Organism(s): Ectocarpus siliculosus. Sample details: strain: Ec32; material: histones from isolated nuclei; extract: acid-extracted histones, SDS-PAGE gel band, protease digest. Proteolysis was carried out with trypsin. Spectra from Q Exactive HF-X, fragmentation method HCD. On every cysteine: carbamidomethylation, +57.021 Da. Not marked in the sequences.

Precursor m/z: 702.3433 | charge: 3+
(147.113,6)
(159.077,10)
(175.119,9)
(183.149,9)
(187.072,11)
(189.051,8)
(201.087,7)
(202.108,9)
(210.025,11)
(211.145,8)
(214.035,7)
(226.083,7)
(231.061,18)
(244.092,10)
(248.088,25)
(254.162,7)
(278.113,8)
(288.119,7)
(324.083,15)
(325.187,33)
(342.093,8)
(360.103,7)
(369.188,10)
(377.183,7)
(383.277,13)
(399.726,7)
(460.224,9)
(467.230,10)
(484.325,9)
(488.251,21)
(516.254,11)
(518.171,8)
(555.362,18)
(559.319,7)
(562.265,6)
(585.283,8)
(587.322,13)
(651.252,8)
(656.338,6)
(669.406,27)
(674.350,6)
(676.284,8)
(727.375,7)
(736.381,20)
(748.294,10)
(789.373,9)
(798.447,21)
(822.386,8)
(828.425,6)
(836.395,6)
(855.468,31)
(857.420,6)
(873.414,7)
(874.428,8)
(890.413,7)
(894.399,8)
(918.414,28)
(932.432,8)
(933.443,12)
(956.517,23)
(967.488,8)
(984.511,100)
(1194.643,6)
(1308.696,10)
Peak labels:
y(2) +ND: 248.088
b(3) +RIL: 383.277
b(4) +T: 484.325
b(5) +A: 555.362
b(6) +N: 669.406
b(7) +E: 798.447
b(7) 2+: 399.726
b(8) +G: 855.468
b(9) +E: 984.511
b(11) +PL: 1194.643
b(12) +N: 1308.696
b(13) 2+ +Y: 736.381
y(2)-NH3: 231.061
y(3)-NH3: 360.103
y(5)-NH3: 518.171
b(9)-NH3: 967.488
b(13)-H2O 2+: 727.375
a(9): 956.517
int. SA: 159.077
int. PL-CO: 183.149
int. EG: 187.072
int. AE: 201.087
int. PL: 211.145
int. NE-H2O: 226.083
int. NE: 244.092
int. NY: 278.113
int. SAE: 288.119
int. PLN: 325.187
int. NYV: 377.183
int. PLNY: 488.251
int. PLNYV: 587.322
int. PLNYVS: 674.350
Rank 1: RILTANEGEPLNYVSAEND (0.99)
Modified residues: none; Molecular formula: C89H141N25O34; Mass error: +0.4 ppm; Explained intensity: 64%; Bond coverage: 11 of 18; Protein: Alkaline phosphatase (Esi_0016_0048, D7FLI4); Protein's organism: Ectocarpus siliculosus; Cleavage: one end was not made by the enzyme; Residues the ladder does not order: R1-L3, P10-L11, V14-E17, N18-D19